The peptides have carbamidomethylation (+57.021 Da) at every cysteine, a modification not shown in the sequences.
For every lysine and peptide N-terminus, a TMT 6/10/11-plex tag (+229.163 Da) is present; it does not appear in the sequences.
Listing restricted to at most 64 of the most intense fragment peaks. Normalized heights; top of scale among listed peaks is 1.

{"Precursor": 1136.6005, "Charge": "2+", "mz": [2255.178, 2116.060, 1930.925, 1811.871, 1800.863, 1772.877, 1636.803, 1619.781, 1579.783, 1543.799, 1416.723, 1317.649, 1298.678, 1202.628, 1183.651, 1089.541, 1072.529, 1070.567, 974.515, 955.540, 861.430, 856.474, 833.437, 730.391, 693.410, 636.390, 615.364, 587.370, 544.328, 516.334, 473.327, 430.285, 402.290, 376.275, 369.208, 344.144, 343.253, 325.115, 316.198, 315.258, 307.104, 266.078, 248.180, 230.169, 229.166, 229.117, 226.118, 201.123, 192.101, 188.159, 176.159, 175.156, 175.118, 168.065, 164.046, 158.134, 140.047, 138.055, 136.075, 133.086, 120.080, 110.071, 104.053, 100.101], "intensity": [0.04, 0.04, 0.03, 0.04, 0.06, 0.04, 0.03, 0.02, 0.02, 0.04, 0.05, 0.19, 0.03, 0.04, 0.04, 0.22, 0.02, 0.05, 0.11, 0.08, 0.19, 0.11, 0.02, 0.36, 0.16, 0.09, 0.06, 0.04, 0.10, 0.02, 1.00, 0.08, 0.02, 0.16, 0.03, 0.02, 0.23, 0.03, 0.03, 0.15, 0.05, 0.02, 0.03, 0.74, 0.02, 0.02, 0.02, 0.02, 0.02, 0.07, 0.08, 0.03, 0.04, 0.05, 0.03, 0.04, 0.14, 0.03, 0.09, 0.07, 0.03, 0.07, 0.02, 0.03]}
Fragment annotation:
  376.275 y_1
  473.327 y_2
  636.390 y_3
  693.410 y_4
  856.474 y_5
  955.540 y_6
  1070.567 y_7
  1183.651 y_8
  1298.678 y_9
  343.253 b_1
  430.285 b_2
  544.328 b_3
  615.364 b_4
  730.391 b_5
  861.430 b_6
  974.515 b_7
  1089.541 b_8
  1202.628 b_9
  1317.649 b_10
  1416.723 b_11
  1579.783 b_12
  1636.803 b_13
  1619.781 b_13-NH3
  315.258 a_1
  402.290 a_2
  516.334 a_3
  587.370 a_4
  833.437 a_6
  201.123 ID-CO internal
  229.117 ID internal
  344.144 DID internal
  104.053 M immonium
  136.075 Y immonium
  230.169 intact tag
Top candidate: ISNADMIDIDVYGYPK
Confidence in the match: very high, 99%
Also possible: none close
Modifications: only the fixed ones
Elemental formula: C97[13C]8H164N20[15N]2O31S
Precursor error: +0.1 ppm
Matched intensity: 78%
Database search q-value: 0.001
Organism: Nematostella vectensis
Measured neutral mass: 2271.186 Da

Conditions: The sample was obtained from Nematostella vectensis. Conditions of this sample: material: decellularized mesoglea (extracellular matrix). Proteolysis was carried out with trypsin. Instrument for these spectra: Q Exactive.